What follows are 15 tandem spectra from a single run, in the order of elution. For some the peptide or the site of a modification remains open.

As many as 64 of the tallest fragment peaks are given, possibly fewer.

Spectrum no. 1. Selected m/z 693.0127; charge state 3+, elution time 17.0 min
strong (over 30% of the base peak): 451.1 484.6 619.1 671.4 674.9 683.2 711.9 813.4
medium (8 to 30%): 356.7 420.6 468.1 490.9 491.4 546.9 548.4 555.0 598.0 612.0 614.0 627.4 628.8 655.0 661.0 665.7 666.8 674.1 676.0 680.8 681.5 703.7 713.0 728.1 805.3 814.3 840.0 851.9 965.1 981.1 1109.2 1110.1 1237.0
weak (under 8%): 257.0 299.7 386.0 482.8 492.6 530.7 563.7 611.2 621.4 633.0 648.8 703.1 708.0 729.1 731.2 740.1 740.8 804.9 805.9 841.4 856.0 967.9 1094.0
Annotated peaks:
y1	451.1
y2	598.0
y3	655.0
y4	711.9
y5	840.0
y5^2	420.6
y6^2	484.6
y7^2	548.4
y11^2	805.3
b1	468.1
b4	851.9
b5	981.1
b6	1109.2
b6^2	555.0
b7^2	619.1
b8^2	683.2
b10^2	740.1
b11^2	813.4
b8-H2O^2	674.1
b10-H2O^2	731.2
y4+i	713.0
b6+i	1110.1
Top hit: [TMTpro]-M[Dioxidation]QQQEQQQGGM[Oxidation]K[TMTpro] - high
Mods: a TMTpro tag on the N-terminus, dioxidation on M1, oxidation on M11 and a TMTpro tag on K12; Neutral mass: 2076.016 Da

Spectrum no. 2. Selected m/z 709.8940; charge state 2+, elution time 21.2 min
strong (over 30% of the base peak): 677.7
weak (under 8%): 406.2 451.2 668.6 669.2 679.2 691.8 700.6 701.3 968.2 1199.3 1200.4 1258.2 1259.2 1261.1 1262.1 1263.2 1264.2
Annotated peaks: none
Top hit: none found
Neutral mass: 1417.773 Da

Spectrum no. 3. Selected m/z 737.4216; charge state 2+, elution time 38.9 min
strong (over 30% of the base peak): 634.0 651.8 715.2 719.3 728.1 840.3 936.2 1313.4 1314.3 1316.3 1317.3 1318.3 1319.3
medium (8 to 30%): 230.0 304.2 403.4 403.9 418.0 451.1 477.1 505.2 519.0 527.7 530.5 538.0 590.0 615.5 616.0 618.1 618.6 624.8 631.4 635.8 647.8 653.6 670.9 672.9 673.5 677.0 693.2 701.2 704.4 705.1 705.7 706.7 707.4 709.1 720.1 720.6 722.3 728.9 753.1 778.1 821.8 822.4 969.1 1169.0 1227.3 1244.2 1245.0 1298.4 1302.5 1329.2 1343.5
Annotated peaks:
y1	451.1
y2	538.0
y4	753.1
y5	840.3
y6	969.1
b2	505.2
b3	634.0
b6	936.2
b3-H2O	616.0
a2	477.1
prec-H2O^2	728.1
Top hit: [TMTpro]-SLESTNSK[TMTpro] - very high
Mods: a TMTpro tag on the N-terminus and a TMTpro tag on K8; Neutral mass: 1472.829 Da

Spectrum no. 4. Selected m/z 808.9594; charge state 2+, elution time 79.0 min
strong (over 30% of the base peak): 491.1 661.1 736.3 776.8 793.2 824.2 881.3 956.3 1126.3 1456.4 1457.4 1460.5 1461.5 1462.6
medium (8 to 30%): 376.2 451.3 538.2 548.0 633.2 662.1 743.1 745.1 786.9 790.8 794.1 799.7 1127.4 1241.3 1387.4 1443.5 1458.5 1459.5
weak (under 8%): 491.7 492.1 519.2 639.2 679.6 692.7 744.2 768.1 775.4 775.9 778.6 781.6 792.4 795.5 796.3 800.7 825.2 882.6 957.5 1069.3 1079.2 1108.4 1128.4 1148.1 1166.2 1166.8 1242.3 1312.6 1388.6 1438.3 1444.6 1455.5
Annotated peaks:
y1	451.3
y2	538.2
y3	639.2
y4	736.3
y5	793.2
y6	956.3
y7	1069.3
y8	1126.3
y9	1241.3
b1	376.2
b2	491.1
b3	548.0
b4	661.1
b5	824.2
b6	881.3
b8	1079.2
y5-H2O	775.4
y8-H2O	1108.4
a4	633.2
a5	796.3
prec-H2O^2	799.7
b4+i	662.1
y5+i	794.1
b5+i	825.2
y6+i	957.5
y8+i	1127.4
y9+i	1242.3
Top hit: [TMTpro]-ADGLYGPTSK[TMTpro] - very high
Mods: a TMTpro tag on the N-terminus and a TMTpro tag on K10; Source protein: Gp19.3 (19.3, B6V2R4); Location: 228-237; Organism: Bacillus phage; Neutral mass: 1615.904 Da

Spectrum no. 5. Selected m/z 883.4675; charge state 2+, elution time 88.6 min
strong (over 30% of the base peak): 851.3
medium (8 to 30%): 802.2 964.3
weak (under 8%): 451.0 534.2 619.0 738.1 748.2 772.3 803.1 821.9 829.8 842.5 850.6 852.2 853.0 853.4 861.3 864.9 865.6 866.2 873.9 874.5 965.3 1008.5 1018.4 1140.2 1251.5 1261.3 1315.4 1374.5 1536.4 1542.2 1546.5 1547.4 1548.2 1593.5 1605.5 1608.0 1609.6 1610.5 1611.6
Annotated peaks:
y1	451.0
y4	802.2
b4	748.2
b6	964.3
b9	1315.4
prec-H2O^2	874.5
y4+i	803.1
b6+i	965.3
Top hit: [TMTpro]-SLNETDGFM[Oxidation]K[TMTpro] - low
Neutral mass: 1764.920 Da

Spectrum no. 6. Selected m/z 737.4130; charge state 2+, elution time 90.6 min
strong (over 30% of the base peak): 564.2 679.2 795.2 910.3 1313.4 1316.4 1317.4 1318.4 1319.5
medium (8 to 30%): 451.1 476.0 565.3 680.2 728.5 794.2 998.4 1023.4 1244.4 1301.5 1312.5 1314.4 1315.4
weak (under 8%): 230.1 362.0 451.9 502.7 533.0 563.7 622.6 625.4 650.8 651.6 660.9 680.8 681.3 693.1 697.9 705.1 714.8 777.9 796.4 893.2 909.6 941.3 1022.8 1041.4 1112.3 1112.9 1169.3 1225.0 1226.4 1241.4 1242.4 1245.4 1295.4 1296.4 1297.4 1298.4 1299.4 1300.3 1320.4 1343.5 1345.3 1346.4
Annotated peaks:
y1	451.1
y2	564.2
y3	679.2
y4	794.2
y5	941.3
y6	998.4
y7	1112.3
b1	362.0
b2	476.0
b3	533.0
b5	795.2
b6	910.3
b7	1023.4
b6-NH3	893.2
prec-H2O^2	728.5
y1+i	451.9
y2+i	565.3
b5+i	796.4
Top hit: [TMTpro]-GNGFDDLK[TMTpro] - very high
Mods: a TMTpro tag on the N-terminus and a TMTpro tag on K8; Neutral mass: 1472.811 Da

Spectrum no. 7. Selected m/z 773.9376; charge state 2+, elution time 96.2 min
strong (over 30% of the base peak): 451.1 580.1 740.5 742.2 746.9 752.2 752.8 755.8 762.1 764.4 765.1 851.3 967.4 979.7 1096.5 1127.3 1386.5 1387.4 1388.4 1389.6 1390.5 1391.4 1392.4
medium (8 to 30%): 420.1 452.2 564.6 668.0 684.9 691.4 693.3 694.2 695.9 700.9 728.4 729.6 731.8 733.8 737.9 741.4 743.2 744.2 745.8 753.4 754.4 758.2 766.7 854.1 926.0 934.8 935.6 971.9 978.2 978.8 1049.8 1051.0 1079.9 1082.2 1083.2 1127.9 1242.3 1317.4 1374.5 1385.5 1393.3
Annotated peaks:
y1	451.1
y2	580.1
y3	693.3
y5	851.3
y7	1127.3
b1	420.1
b5	854.1
b6	967.4
b7	1096.5
a3	668.0
prec-H2O^2	765.1
y1+i	452.2
Top hit: [TMTpro]-DM[Dioxidation]IASLEK[TMTpro] - high
Mods: a TMTpro tag on the N-terminus, dioxidation on M2 and a TMTpro tag on K8; Neutral mass: 1545.861 Da

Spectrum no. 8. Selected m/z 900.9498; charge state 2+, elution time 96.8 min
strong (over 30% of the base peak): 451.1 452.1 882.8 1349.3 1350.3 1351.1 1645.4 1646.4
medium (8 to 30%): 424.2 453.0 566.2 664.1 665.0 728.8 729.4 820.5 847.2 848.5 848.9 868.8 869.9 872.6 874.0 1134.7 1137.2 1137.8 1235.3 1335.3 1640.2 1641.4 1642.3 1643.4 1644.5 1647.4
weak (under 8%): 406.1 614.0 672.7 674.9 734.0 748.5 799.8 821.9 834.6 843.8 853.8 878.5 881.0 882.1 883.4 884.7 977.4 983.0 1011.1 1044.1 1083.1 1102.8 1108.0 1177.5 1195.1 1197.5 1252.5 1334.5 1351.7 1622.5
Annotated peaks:
y1	451.1
y2	566.2
y3	729.4
y7	1137.2
y8	1252.5
y9	1349.3
b1	452.1
b3	664.1
a1	424.2
b8 or y8-NH3	1235.3
b1+i	453.0
b3+i	665.0
Top hit: [TMTpro]-FPDM[Dioxidation]SSAYDK[TMTpro] - high
Mods: a TMTpro tag on the N-terminus, dioxidation on M4 and a TMTpro tag on K10; Neutral mass: 1799.885 Da

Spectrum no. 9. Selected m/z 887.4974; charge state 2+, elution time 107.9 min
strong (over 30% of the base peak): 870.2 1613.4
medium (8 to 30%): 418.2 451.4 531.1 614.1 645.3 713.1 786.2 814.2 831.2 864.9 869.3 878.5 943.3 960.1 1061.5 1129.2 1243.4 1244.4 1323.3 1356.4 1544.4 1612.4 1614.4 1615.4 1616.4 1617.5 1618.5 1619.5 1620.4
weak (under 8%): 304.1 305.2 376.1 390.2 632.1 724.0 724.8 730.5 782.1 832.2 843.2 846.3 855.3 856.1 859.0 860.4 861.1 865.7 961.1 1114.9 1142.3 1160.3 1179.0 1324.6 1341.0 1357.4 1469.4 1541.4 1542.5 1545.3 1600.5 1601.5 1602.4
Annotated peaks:
y1	451.4
y2	614.1
y3	713.1
y4	814.2
y5	943.3
y7	1129.2
y8	1243.4
y9	1356.4
b1	418.2
b2	531.1
b3	645.3
b5	831.2
b6	960.1
b7	1061.5
b8	1160.3
b9	1323.3
a1	390.2
prec-H2O^2	878.5
b5+i	832.2
b6+i	961.1
y8+i	1244.4
y9+i	1357.4
Top hit: [TMTpro]-LLNGEETVM[Dioxidation]K[TMTpro] - high
Mods: a TMTpro tag on the N-terminus, dioxidation on M9 and a TMTpro tag on K10; Neutral mass: 1772.980 Da

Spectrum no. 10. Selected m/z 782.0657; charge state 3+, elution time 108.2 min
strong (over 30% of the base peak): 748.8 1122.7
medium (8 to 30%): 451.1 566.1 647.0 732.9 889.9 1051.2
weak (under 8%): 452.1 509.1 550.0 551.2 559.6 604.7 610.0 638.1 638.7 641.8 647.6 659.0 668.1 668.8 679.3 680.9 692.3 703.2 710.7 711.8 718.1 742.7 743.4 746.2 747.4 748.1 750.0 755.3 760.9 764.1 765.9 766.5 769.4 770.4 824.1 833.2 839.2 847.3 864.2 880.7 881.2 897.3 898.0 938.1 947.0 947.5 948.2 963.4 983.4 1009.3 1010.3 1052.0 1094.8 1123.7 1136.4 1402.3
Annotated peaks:
y1	451.1
y2	566.1
y3	679.3
y6	1009.3
y9^2	647.0
b6	1051.2
b9^2	668.1
b10^2	711.8
b13^2	889.9
b13-H2O^2	880.7
y1+i	452.1
y6+i	1010.3
b6+i	1052.0
Top hit: [TMTpro]-NADIDW[Dioxidation]GQVSDQLDK[TMTpro] - very low
Neutral mass: 2343.175 Da

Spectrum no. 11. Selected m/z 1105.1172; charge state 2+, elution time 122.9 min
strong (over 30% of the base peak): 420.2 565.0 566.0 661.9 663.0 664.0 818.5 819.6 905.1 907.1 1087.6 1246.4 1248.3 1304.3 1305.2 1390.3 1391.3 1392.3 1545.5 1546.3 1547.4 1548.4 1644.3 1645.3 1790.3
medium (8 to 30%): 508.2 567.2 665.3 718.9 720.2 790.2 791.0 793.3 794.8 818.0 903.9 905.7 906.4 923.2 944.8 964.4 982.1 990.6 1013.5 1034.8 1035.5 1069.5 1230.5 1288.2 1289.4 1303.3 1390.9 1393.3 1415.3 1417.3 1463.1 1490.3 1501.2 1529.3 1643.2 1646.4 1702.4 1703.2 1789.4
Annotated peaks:
y2	508.2
y3	565.0
y4	664.0
y5	793.3
y13	1545.5
b3	661.9
b5	818.0
b6	905.1
a5	790.2
y3+i	566.0
Top hit: [TMTpro]-DLEGVSGPNLQEVGGK[TMTpro] with an M+2 precursor - low; [TMTpro]-DLEGVSGPN[Deamidated]LQEVGGK[TMTpro] with an M+1 precursor - low; [TMTpro]-DLEGVSGPNLQ[Deamidated]EVGGK[TMTpro] with an M+1 precursor - very low
The extra dalton could be deamidation or an isotope peak.
Neutral mass: 2208.220 Da (M+2 peak)

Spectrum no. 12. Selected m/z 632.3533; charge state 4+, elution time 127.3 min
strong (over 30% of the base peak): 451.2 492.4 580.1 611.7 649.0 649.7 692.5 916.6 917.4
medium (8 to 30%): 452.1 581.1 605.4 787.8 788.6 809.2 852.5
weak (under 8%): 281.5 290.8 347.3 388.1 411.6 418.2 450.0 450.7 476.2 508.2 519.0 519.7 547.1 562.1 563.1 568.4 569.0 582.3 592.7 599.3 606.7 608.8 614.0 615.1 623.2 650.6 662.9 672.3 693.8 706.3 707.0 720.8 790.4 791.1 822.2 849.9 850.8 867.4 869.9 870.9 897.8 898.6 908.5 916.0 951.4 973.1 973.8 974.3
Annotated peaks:
y1	451.2
y2	580.1
b3^2	492.4
b5^2	605.4
b6^2	662.9
b7^2	706.3
b8^2	787.8
b9^2	852.5
b10^2	917.4
y2+i	581.1
Top hit: [TMTpro]-FVK[TMTpro]PEDSYEELEK[TMTpro] with an M+1 precursor - very high
Mods: a TMTpro tag on the N-terminus, a TMTpro tag on K3 and a TMTpro tag on K13; Neutral mass: 2525.384 Da (M+1 peak)

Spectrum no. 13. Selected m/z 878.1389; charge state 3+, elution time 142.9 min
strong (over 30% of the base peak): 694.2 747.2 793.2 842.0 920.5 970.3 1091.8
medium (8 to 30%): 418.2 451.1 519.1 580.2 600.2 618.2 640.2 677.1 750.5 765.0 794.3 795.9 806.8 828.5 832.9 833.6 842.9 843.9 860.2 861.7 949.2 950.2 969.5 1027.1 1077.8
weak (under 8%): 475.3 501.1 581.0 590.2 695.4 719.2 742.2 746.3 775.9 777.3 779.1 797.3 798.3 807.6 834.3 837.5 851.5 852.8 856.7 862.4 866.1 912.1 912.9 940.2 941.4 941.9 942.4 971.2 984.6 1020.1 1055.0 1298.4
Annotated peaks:
y1	451.1
y2	580.2
y3	694.2
y4	793.2
y6^2	475.3
b12^2	750.5
b13^2	806.8
b14^2	842.0
b16^2	920.5
b17^2	970.3
b18^2	1027.1
b19^2	1091.8
b10-H2O^2	640.2
b15-H2O^2	861.7
y2+i	581.0
y4+i	794.3
Top hit: [TMTpro]-TYGSNINGSVSDIAGVVNEK[TMTpro] - high
Mods: a TMTpro tag on the N-terminus and a TMTpro tag on K20; Neutral mass: 2631.395 Da

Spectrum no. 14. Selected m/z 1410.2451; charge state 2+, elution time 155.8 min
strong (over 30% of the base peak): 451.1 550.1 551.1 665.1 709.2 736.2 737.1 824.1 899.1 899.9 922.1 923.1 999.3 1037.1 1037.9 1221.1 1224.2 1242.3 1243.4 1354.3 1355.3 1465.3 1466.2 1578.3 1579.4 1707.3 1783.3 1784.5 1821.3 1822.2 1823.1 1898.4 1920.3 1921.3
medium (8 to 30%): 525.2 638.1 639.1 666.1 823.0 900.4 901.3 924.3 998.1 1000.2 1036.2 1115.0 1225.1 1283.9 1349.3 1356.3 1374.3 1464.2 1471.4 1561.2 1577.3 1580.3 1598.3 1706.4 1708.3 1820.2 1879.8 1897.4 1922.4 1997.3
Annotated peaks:
y1	451.1
y2	550.1
y3	665.1
y4	736.2
y5	899.1
y9	1354.3
b2	525.2
b3	638.1
b4	709.2
b5	823.0
b6	922.1
b7	1036.2
b10	1349.3
y14-NH3	1879.8
y2+i	551.1
y4+i	737.1
Top hit: [TMTpro]-GYLANVNGQQDIQDVYADVK[TMTpro] with an M+1 precursor - moderate; [TMTpro]-GYLANVN[Deamidated]GQQDIQDVYADVK[TMTpro] - very low
The extra dalton could be deamidation or an isotope peak.
Neutral mass: 2818.476 Da (M+1 peak)

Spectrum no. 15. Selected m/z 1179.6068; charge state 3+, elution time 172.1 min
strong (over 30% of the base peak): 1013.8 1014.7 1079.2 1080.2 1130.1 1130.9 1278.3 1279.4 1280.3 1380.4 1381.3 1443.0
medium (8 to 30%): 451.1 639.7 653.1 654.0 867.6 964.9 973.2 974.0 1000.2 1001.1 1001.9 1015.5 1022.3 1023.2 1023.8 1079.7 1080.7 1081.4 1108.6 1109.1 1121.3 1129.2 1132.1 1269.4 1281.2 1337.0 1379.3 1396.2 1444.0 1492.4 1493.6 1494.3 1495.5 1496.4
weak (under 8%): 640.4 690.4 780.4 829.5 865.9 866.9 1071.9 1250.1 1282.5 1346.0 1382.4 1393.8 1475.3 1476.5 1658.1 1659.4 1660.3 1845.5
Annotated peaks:
y1	451.1
y3	653.1
y9	1278.3
y9^2	639.7
y10	1379.3
y10^2	690.4
y11	1492.4
b6	1000.2
b11	1494.3
b15^2	973.2
b16^2	1022.3
b18^2	1129.2
b21^2	1279.4
y11-NH3	1475.3
b17^2 or b7-H2O	1079.2
b6+i	1001.1
b11+i	1495.5
Top hit: [TMTpro]-NM[Oxidation]VN[Deamidated]GYPGQIVYGETVLTPSDINVSDK[TMTpro] with an M+1 precursor - low; [TMTpro]-N[Deamidated]M[Oxidation]VNGYPGQIVYGETVLTPSDINVSDK[TMTpro] with an M+1 precursor - very low
Neutral mass: 3535.799 Da (M+1 peak)

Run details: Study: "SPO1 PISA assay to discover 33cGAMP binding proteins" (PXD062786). Sample organism: Bacillus phage SPO1. Infected lysate plus ligand (200 µM) heated 48–58 °C; soluble fraction reduced, alkylated, precipitated, trypsin/LysC digested, TMTpro 16-plex labelled, pooled, high-pH fractionated (6); Orbitrap Eclipse with FAIMS, 180-min nanoLC, SPS-MS3 quantification. Cleaved with trypsin. The fragmentation method was CID, and the measurements were made on Orbitrap Eclipse. Low-resolution MS/MS; allow 0.5 m/z on fragment masses.